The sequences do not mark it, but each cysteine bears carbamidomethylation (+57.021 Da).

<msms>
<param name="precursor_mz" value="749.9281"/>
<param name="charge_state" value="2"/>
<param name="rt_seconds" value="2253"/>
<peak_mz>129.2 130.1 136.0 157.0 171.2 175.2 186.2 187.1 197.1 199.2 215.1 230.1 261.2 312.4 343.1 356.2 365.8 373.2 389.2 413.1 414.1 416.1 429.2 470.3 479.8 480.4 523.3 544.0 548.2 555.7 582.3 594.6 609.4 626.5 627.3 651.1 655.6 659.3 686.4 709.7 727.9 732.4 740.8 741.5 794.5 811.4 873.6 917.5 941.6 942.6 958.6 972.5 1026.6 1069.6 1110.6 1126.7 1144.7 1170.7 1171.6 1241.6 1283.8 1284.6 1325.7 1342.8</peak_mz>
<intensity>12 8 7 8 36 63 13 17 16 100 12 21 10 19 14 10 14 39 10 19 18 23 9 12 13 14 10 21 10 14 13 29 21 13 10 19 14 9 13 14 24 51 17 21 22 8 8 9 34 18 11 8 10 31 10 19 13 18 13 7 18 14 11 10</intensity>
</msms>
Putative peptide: VVLTQFGQPRPTR (prob. 0.99)
Monoisotopic mass: 1497.8416 Da; Error: +0.0 ppm; Backbone bonds with an ion: 8 of 12; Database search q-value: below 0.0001; Species: Mycolicibacterium smegmatis; Precursor neutral mass: 1497.842 Da; Residues whose order the peaks leave open: G7-Q8, P9-R10, P11-T12
Marked peaks: 171.2 a(2), 175.2 y(1), 199.2 b(2), 312.4 b(3), 356.2 y(3)-NH3, 373.2 y(3), 479.8 y(8)^2, 523.3 b(5)-H2O, 544.0 y(9)^2, 594.6 y(10)^2, 609.4 y(5)-NH3, 626.5 y(5), 651.1 y(11)^2, 794.5 y(7)-NH3, 811.4 y(7), 873.6 b(8), 958.6 y(8), 1069.6 y(9)-NH3, 1126.7 b(10)

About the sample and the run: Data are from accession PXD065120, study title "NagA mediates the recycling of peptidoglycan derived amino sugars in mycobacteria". This one is from Mycolicibacterium smegmatis. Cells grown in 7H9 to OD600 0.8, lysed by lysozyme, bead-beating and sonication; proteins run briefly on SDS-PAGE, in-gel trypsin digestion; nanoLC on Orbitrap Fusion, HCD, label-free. Sample details: material: whole cells; medium: Middlebrook 7H9; time: mid-exponential phase (OD600 0.8); genotype: wild type. Digestion: trypsin. Acquisition was done on Orbitrap Fusion. Expect fragment mass errors of up to 0.5 m/z.